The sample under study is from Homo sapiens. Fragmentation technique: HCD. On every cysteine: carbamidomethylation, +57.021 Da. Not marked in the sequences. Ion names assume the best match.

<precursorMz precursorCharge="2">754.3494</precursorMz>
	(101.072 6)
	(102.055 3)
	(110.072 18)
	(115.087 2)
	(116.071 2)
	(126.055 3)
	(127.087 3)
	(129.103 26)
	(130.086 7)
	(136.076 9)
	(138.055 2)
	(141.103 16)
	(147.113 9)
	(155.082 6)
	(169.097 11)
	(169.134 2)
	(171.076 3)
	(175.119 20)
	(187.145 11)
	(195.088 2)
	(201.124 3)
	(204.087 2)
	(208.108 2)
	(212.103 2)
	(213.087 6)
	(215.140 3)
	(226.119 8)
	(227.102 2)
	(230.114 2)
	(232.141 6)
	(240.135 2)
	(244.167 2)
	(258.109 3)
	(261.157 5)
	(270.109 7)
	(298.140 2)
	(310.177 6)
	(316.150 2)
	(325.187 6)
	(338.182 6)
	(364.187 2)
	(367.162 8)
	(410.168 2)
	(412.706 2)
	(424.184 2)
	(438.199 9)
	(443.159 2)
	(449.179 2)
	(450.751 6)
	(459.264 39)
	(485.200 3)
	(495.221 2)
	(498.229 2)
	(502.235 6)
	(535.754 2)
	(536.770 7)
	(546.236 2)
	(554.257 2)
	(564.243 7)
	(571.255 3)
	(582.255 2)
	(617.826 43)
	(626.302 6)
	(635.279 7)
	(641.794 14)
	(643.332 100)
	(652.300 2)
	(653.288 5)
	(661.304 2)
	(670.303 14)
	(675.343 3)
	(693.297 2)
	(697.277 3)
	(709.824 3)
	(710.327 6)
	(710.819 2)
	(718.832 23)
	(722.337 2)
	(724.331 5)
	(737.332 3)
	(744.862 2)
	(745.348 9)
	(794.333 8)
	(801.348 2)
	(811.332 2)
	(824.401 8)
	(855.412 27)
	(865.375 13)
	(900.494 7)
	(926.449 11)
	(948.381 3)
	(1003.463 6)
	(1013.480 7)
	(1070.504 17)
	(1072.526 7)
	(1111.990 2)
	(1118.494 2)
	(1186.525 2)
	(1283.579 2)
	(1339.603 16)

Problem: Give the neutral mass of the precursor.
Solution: With 1.00728 as the proton mass, (m/z − 1.00728) × 2 = 1506.684 Da.

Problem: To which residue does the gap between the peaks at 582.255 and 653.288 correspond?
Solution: With a residue mass of 71.037, alanine (A) matches the gap of 71.033.

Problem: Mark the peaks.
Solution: 175.119 y1, 338.182 y2, 643.332 y5, 855.412 y7, 926.449 y8, 1013.480 y9, 1070.504 y10, 535.754 y10++, 641.794 y12++, 1339.603 y13, 670.303 y13++, 718.832 y14++, 169.097 b2, 226.119 b3, 438.199 b5, 495.221 b6, 582.255 b7, 653.288 b8, 865.375 b10, 626.302 y5-NH3, 661.304 y13-H2O++, 709.824 y14-H2O++, 208.108 b3-H2O, 564.243 b7-H2O, 635.279 b8-H2O, 141.103 a2, 554.257 a7, 745.348 precursor-H2O++, 127.087 internal PG-CO, 155.082 internal PG, 213.087 internal PD, 270.109 internal GPD, 367.162 internal PGPD, 424.184 internal PGPDG, 110.072 imm. H, 136.076 imm. Y

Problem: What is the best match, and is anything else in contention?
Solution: APGPDGSAPDPAHYR - 99%

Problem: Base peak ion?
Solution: For m/z 643.332, the assignment is y5: the last 5 residues (PAHYR), charge 1+.

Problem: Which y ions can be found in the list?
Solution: y1, y2, y5, y7, y8, y9, y10, y12, y13 and y14.

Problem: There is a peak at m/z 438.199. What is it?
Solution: The signal at m/z 438.199 corresponds to b5, namely the first 5 residues (APGPD), charge 1+.